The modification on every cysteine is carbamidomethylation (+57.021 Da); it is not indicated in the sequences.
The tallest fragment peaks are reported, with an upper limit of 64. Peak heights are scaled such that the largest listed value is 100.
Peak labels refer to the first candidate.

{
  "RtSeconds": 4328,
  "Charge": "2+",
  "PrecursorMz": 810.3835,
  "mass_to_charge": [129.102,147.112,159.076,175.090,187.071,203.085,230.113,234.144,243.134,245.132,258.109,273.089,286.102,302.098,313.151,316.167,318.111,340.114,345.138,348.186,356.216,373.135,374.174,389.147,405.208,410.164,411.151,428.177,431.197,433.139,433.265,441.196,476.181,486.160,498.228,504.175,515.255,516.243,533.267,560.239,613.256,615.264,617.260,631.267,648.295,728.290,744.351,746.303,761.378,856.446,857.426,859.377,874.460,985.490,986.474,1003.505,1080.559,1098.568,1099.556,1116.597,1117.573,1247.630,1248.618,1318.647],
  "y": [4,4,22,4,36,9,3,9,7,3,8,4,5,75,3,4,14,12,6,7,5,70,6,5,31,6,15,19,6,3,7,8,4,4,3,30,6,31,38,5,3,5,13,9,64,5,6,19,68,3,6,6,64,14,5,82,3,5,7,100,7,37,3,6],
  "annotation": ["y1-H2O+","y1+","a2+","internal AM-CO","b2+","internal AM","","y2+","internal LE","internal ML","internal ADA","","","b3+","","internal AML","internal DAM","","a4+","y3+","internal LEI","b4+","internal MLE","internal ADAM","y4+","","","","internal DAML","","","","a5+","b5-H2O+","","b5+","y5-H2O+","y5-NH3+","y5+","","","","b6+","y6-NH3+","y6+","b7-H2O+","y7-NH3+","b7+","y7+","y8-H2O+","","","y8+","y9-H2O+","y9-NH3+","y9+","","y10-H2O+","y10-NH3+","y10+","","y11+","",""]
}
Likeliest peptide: DADAMLEIIDQGNSK
Match probability: 99%
Formula: C66H110N18O27S | Calculated mass: 1618.7509 Da | Error: +1.0 ppm | Intensity explained: 88% | Bond coverage: 13 of 14 | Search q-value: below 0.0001 | Protein: 3'(2'),5'-bisphosphate nucleotidase (SMACR_00652, A0A8S8ZY43) | Protein positions: 188-202 | Taxon: Sordaria macrospora | Order taken from the database: D1-A2

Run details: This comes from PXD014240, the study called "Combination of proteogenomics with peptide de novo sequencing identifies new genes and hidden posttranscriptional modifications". This one is from Sordaria macrospora. Experimental condition: strain: R19027 (wild type); genotype: wild type; genome: PRJNA391581; material: mycelium; time: 7 days; medium: BMM liquid medium; method: trypsin digestion, pH 8. Proteins were subjected to digestion with trypsin.